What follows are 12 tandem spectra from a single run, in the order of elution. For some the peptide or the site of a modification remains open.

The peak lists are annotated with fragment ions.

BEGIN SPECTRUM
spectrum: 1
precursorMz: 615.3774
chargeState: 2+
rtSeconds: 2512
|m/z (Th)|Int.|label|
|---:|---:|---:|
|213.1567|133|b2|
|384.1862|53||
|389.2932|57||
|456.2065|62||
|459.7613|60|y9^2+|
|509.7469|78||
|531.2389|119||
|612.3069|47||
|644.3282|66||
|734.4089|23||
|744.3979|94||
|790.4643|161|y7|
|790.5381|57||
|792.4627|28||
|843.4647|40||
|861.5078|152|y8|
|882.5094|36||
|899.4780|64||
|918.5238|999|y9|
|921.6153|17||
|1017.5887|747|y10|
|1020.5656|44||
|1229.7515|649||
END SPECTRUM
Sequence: VLVGASSLDIKK (0.90)
Chemical formula: C55H100N14O17; Precursor error: +0.9 ppm; Protein: Candidate beta-glucosidase Glycoside hydrolase family 3 (Fjoh_3392, A5FEF5); Precursor neutral mass: 1228.740 Da; Order taken from the database: V1-L2, S6-K12

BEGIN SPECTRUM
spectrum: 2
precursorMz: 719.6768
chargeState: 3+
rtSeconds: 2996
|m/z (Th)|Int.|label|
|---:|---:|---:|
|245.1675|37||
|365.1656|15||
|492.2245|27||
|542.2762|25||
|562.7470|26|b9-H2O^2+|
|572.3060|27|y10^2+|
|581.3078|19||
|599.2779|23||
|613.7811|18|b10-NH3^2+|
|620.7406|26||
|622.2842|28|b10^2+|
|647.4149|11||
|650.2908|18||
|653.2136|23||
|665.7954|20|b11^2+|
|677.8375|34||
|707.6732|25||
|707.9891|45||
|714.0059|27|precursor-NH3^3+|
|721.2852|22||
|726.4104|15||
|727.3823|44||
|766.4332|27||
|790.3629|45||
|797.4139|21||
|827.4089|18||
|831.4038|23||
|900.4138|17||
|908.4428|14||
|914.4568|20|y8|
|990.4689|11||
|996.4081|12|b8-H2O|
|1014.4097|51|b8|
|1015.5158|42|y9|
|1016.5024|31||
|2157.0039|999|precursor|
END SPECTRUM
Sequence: SEYRFSEDKTSTFTFSPK (0.60)
Precursor neutral mass: 2156.009 Da

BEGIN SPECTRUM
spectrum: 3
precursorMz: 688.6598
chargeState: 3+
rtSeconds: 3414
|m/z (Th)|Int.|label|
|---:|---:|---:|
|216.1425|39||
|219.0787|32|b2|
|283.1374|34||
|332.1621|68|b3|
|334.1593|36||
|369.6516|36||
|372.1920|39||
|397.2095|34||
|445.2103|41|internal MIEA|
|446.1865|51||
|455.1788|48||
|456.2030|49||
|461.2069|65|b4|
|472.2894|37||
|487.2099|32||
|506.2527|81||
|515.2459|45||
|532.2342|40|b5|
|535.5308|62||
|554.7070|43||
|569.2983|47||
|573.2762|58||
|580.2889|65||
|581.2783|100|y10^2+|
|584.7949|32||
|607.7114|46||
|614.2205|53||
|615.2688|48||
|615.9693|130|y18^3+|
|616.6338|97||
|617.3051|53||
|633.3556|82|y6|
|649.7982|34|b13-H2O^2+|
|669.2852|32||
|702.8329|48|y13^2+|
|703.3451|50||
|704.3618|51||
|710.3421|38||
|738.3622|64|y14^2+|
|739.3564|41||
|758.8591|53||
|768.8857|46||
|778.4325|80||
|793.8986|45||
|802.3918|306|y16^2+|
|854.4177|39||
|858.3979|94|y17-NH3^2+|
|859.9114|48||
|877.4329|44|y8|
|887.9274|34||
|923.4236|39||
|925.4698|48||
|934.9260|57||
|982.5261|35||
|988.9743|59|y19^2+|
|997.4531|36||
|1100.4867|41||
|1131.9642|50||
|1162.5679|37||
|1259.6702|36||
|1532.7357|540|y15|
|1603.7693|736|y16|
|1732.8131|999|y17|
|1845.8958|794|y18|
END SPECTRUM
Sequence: SMIEAGASGVHFEDQLSSAK (0.99)
Chemical formula: C87H138N24O32S; Precursor error: -2.6 ppm; Precursor neutral mass: 2062.958 Da; Order taken from the database: S8-V10, H11-F12, E13-D14, Q15-K20

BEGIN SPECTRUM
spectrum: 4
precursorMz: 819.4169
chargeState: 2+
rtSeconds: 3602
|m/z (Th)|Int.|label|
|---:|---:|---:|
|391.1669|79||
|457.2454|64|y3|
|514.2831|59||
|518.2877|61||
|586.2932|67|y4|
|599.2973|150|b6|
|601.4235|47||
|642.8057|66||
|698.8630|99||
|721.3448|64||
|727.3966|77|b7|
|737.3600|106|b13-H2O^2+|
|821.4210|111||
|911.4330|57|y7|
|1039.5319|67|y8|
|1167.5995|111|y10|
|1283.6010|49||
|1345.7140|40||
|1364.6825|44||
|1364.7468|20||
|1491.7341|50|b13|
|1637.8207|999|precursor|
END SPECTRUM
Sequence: ELLDAGKPMPEYFK (0.90)
Chemical formula: C76H116N16O22S; Precursor error: +1.3 ppm; Protein: Fumarate hydratase class I (SAMN05444388_10878, A0A1M5RAY2); Precursor neutral mass: 1636.819 Da; Order taken from the database: E1-D4, A5-G6, P8-P10, Y12-F13

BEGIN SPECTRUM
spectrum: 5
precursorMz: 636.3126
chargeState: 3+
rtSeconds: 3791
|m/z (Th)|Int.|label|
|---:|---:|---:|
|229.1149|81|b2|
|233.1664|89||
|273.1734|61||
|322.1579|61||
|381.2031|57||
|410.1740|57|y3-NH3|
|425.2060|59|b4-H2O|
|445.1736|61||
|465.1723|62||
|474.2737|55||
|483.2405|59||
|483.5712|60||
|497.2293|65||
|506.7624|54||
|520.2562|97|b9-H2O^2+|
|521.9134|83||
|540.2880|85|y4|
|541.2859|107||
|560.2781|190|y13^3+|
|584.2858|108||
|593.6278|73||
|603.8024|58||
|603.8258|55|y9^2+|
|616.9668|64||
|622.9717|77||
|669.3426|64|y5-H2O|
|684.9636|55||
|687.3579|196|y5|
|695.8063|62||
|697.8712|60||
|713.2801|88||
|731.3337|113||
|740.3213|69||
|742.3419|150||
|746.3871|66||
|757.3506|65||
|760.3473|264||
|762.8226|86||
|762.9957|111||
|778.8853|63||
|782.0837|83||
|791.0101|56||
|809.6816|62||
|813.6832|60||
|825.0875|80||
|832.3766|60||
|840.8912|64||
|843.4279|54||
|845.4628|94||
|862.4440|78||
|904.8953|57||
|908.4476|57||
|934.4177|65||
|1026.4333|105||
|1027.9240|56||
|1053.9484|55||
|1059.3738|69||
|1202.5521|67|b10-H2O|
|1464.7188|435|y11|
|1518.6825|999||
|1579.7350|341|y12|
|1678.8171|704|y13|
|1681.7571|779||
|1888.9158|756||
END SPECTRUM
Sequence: EVVDEELDKYFIHDR (0.90)
Chemical formula: C85H127N21O29; Precursor error: +2.7 ppm; Precursor neutral mass: 1905.916 Da; Order taken from the database: E1-V2, L7-Y10, I12-R15

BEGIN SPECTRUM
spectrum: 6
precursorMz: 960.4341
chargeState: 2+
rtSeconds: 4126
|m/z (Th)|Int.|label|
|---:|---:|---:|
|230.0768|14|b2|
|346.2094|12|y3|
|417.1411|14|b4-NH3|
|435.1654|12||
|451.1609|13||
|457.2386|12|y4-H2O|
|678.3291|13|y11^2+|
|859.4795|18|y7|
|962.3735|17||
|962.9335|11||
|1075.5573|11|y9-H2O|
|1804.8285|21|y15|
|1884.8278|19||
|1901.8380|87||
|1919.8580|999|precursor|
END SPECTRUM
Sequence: DNFGMDFYALRDEAQK (0.90)
Chemical formula: C84H122N22O28S; Precursor error: +0.9 ppm; Protein: Substrate import-associated zinc metallohydrolase lipoprotein (SAMN05444388_11093, A0A1M5SS23); Precursor neutral mass: 1918.854 Da; Order taken from the database: F3-M5, D6-A9, L10-E13, A14-K16

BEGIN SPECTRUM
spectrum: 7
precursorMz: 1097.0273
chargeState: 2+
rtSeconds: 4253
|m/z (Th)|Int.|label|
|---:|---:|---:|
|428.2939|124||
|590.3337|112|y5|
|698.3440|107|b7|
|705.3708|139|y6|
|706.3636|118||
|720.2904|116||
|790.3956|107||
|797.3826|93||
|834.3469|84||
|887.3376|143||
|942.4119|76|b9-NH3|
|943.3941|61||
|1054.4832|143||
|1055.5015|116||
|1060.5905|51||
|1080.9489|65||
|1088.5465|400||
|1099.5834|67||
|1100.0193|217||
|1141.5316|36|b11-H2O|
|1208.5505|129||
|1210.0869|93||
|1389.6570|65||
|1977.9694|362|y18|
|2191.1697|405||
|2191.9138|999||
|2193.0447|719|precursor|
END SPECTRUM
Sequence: QSPTGVQM[+15.9949]NSIDLTDVNVMK (0.60)
Precursor neutral mass: 2192.040 Da

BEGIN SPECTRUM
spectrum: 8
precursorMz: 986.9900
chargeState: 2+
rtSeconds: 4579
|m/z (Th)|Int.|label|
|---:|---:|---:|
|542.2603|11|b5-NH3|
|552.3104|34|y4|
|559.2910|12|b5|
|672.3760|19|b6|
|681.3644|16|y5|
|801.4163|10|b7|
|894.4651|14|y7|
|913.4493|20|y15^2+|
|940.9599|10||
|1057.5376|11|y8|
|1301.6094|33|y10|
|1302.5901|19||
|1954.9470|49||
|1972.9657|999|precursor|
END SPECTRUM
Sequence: FPISNLEDYNVETYLR (0.90)
Chemical formula: C90H133N21O29; Precursor error: +3.9 ppm; Precursor neutral mass: 1971.965 Da; Order taken from the database: P2-N5, N10-V11, T13-R16

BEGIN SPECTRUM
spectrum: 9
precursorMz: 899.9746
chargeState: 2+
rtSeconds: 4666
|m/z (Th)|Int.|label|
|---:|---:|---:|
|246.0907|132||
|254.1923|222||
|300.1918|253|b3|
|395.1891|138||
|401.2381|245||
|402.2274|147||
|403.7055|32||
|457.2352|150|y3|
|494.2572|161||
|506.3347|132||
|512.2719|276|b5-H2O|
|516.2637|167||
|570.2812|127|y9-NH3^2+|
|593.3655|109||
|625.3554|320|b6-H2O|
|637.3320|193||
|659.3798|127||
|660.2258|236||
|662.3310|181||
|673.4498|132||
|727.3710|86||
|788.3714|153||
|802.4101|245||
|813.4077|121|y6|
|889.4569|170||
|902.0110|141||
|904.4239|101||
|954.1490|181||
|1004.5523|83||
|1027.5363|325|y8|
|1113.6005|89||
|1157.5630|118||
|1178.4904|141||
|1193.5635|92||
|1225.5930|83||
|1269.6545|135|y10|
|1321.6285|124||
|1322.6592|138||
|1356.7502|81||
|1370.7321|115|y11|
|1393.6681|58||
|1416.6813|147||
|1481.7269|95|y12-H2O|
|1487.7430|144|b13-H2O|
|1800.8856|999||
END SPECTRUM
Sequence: VTVETLETLQLDYFK (0.90)
Chemical formula: C83H131N17O27; Precursor error: -3.0 ppm; Precursor neutral mass: 1797.935 Da; Order taken from the database: V1-V3, L6-E7, T8-L9, Q10-D12, Y13-K15

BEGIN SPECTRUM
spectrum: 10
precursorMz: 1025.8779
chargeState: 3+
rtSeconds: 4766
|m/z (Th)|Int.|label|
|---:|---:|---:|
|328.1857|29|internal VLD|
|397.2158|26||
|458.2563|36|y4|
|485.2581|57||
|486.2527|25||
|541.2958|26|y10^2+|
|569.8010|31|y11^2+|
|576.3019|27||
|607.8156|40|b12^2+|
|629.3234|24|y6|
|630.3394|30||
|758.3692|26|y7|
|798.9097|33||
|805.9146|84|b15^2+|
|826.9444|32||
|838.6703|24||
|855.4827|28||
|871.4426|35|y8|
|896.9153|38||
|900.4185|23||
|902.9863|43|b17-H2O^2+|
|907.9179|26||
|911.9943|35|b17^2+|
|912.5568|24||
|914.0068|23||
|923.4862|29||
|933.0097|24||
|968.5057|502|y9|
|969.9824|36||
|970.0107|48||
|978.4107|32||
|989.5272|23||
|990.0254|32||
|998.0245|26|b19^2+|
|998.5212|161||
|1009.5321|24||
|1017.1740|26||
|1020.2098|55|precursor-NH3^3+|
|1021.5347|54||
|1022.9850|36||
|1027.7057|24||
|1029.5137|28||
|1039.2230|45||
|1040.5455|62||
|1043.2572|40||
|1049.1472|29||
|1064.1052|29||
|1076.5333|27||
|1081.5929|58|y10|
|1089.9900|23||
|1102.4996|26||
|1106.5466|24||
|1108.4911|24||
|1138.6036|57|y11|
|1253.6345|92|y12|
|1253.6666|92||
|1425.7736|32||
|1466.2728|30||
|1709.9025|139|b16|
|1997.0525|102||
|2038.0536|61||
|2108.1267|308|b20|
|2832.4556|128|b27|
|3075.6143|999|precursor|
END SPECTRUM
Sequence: IRGTASLNGTQDPLWVLDGLPLEGNDVPK (0.90)
Chemical formula: C136H219N37O44; Precursor error: +2.7 ppm; Protein: SusC-like TonB-dependent receptor (Fjoh_4671, A5FAV4); Precursor neutral mass: 3074.612 Da; Order taken from the database: I1-D12, P13-W15, G24-N25, D26-V27, P28-K29

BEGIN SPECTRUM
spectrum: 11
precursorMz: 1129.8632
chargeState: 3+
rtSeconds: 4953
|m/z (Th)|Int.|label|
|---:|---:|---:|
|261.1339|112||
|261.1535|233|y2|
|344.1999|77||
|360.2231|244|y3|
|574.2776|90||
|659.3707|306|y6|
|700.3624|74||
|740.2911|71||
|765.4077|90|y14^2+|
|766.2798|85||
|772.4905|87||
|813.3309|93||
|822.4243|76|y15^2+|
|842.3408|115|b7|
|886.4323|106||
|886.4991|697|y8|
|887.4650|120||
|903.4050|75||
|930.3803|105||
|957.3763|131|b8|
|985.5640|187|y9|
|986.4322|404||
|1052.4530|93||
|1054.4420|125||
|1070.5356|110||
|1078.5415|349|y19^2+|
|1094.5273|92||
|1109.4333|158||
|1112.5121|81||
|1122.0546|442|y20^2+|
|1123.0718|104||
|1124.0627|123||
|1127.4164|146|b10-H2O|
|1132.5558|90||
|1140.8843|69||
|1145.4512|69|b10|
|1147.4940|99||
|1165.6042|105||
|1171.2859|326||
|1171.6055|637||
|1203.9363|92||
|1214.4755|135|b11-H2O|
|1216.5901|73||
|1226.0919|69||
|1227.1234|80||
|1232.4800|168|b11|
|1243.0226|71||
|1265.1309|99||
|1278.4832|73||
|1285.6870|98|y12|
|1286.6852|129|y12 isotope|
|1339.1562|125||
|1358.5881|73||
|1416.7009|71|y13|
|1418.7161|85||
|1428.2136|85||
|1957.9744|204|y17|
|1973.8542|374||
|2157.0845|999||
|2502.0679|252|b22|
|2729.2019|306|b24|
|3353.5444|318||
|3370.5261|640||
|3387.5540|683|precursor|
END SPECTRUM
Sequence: TFMADFEDSTSPTWQNLMDGQVNLIDAVNK (0.90)
Chemical formula: C147H223N37O51S2; Precursor error: +7.2 ppm; Protein: Malate synthase (Fjoh_1738, A5FJ45); Precursor neutral mass: 3386.568 Da; Order taken from the database: T1-E7, S9-T10, P12-T13, W14-Q15, D19-Q21, N23-L24, I25-A27, N29-K30

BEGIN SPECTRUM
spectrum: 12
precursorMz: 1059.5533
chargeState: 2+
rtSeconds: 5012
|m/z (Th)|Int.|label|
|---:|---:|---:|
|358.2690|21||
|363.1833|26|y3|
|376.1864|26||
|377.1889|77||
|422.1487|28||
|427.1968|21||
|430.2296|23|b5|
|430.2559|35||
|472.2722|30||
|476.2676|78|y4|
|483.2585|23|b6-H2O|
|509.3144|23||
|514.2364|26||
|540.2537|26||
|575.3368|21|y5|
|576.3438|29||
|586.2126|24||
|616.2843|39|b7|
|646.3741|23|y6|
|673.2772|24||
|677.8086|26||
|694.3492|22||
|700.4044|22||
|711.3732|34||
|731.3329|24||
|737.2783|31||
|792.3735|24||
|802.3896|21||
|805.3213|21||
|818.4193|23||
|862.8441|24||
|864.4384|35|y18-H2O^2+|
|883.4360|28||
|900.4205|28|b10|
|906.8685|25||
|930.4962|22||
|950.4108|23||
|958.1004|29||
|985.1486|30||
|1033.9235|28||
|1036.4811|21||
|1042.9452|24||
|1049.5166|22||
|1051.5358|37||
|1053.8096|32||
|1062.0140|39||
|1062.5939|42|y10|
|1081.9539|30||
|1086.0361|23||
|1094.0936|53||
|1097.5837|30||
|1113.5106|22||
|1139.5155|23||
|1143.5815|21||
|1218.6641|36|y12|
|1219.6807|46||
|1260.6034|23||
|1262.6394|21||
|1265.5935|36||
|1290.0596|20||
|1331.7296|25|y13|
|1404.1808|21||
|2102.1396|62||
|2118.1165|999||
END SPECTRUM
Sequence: GTTLGADNGLGVATIMAVLESK (0.90)
Chemical formula: C90H156N24O32S; Precursor error: -5.6 ppm; Protein: Cytosol non-specific dipeptidase (Fjoh_2400, A5FH86); Precursor neutral mass: 2117.092 Da; Order taken from the database: G1-G5, A6-D7, N8-G9, G11-V12, A13-M16, E20-K22

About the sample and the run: The material is from Flavobacterium johnsoniae. Sample details: medium: CYE medium. Digested with trypsin. Which instrument? timsTOF Pro.